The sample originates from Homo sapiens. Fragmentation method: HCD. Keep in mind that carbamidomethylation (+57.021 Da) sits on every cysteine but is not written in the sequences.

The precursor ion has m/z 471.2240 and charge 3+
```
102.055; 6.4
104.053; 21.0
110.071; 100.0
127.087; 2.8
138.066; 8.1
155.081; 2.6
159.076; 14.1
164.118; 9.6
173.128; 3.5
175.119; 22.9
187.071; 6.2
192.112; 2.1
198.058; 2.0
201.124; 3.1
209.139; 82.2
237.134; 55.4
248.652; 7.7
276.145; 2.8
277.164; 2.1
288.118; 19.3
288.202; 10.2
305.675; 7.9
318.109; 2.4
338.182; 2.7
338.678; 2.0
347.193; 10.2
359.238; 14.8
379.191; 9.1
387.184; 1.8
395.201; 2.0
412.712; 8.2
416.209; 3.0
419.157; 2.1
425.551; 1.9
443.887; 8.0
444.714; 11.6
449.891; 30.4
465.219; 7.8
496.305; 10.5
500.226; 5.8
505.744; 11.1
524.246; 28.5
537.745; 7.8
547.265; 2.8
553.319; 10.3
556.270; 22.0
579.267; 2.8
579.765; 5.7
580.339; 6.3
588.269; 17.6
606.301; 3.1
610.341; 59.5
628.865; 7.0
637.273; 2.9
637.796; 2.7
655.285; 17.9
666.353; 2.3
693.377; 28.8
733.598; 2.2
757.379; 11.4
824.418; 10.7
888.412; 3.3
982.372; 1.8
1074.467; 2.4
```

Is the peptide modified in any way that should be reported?
Yes, report oxidation on M7.

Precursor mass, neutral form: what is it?
1410.650 Da = 3 × (m/z − 1.00728).

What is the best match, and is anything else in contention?
HVTGEMM[Oxidation]GGHAIR (0.99)

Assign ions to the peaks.
| m/z | ion |
|---|---|
| 102.055 | immonium E |
| 104.053 | immonium M |
| 110.071 | immonium H |
| 159.076 | internal TG |
| 173.128 | internal VT-28 |
| 175.119 | y1 |
| 187.071 | internal GE |
| 201.124 | internal VT |
| 209.139 | a2 |
| 237.134 | b2 |
| 248.652 | y4(2+) |
| 277.164 | y5(2+) |
| 288.118 | internal TGE |
| 288.202 | y2 |
| 305.675 | y6(2+) |
| 318.109 | internal GEM |
| 338.182 | b3 |
| 347.193 | y7-64(2+) |
| 359.238 | y3 |
| 379.191 | y7(2+) |
| 387.184 | internal VTGE |
| 395.201 | b4 |
| 412.712 | y8-64(2+) |
| 419.157 | internal TGEM |
| 444.714 | y8(2+) |
| 449.891 | precursor-64(3+) |
| 465.219 | precursor-18(3+) |
| 496.305 | y4 |
| 500.226 | y9-18(2+) |
| 505.744 | y10-64(2+) |
| 524.246 | b5 |
| 537.745 | y10(2+) |
| 553.319 | y5 |
| 556.270 | y11-64(2+) |
| 579.267 | y11-18(2+) |
| 588.269 | y11(2+) |
| 610.341 | y6 |
| 637.273 | b6-18 |
| 637.796 | y12(2+) |
| 655.285 | b6 |
| 693.377 | y7-64 |
| 757.379 | y7 |
| 824.418 | y8-64 |
| 888.412 | y8 |
| 1074.467 | y10 |

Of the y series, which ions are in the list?
y1, y2, y3, y4, y5, y6, y7, y8, y10, y11 and y12.

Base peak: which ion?
m/z 110.071, ion immonium H, the immonium ion of histidine.

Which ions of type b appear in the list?
b2, b3, b4, b5 and b6.